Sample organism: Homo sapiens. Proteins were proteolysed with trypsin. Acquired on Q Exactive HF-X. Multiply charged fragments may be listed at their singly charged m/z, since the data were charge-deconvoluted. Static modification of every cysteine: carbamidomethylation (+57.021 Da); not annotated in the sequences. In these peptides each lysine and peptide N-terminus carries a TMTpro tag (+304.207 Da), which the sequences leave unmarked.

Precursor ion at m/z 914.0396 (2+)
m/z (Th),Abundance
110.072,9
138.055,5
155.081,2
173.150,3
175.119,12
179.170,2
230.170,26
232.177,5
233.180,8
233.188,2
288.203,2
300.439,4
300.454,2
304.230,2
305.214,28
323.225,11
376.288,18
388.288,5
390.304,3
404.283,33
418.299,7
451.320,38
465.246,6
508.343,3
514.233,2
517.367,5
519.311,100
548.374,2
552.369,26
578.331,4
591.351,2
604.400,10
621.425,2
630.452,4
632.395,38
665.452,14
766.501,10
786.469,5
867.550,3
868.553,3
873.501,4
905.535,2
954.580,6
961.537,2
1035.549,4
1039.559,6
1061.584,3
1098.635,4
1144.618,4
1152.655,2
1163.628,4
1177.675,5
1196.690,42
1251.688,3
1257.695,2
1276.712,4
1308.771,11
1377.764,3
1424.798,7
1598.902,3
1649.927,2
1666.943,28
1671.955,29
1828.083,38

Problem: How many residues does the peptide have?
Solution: The peptide has 12 residues.

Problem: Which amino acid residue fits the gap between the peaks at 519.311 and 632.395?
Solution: The distance between the peaks is 113.084, which fits the residue mass of leucine or isoleucine (L/I), 113.084.

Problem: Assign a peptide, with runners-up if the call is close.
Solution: VDLPGSSTTLTK, probability 99%

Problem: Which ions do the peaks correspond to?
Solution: 155.081 [internal PG]; 305.214 [tag ion]; 376.288 [a1]; 404.283 [b1]; 451.320 [y1]; 519.311 [b2]; 552.369 [y2]; 604.400 [a3]; 632.395 [b3]; 665.452 [y3]; 766.501 [y4]; 786.469 [b5]; 867.550 [y5]; 868.553 [y5+i]; 873.501 [b6]; 905.535 [p-NH3^2]; 954.580 [y6]; 1061.584 [b8]; 1098.635 [y8]; 1144.618 [b9-H2O]; 1177.675 [y9-H2O]; 1257.695 [b10-H2O]; 1308.771 [y10]

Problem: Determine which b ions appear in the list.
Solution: b1, b2, b3, b5, b6 and b8.

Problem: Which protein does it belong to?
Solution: Sorbin and SH3 domain-containing protein 2 (SORBS2, O94875), residues 282 to 293.